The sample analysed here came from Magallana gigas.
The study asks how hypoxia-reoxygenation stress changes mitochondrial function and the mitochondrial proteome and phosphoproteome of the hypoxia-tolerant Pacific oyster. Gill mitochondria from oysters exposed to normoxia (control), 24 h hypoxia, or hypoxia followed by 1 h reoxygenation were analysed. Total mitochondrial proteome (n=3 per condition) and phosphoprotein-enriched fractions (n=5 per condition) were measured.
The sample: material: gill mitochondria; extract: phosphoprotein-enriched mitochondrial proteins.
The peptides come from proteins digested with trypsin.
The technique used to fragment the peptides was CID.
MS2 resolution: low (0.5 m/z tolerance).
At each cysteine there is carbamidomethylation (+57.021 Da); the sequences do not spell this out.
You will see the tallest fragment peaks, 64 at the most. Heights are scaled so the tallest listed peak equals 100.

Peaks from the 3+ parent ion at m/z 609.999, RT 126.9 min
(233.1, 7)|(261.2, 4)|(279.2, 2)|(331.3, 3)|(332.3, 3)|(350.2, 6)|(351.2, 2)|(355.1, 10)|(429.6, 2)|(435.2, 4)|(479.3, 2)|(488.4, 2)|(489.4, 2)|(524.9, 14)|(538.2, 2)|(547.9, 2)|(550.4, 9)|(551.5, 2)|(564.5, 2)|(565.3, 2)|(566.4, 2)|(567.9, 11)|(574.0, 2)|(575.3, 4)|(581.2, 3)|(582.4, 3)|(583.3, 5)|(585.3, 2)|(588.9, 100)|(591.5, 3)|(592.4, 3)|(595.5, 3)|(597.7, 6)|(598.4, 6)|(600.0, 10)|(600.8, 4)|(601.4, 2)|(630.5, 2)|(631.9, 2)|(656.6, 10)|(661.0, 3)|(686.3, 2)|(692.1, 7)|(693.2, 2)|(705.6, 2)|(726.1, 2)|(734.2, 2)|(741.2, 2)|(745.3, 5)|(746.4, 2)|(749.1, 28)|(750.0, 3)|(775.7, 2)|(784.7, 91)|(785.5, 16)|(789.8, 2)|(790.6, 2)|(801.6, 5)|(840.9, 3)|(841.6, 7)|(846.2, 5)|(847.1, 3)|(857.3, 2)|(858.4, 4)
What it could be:
  M(ox)LANALVGAILCHSLTK: secure, 99%
Modified residues: oxidation on M1; Intensity explained: 38%; Cleavages seen: 8 of 16; Order not fixed by the main ion series: M1-L2, G8-I10, C12-K17
Peak assignments: y15²⁺ 784.7 | y14²⁺ 749.1 | y12²⁺ 656.6 | y11²⁺ 600.0 | y10²⁺ 550.4 | a2 233.1 | y13²⁺ 692.1 | y6 745.3 | b2 261.2 | y7 858.4 | y6 iso1 746.4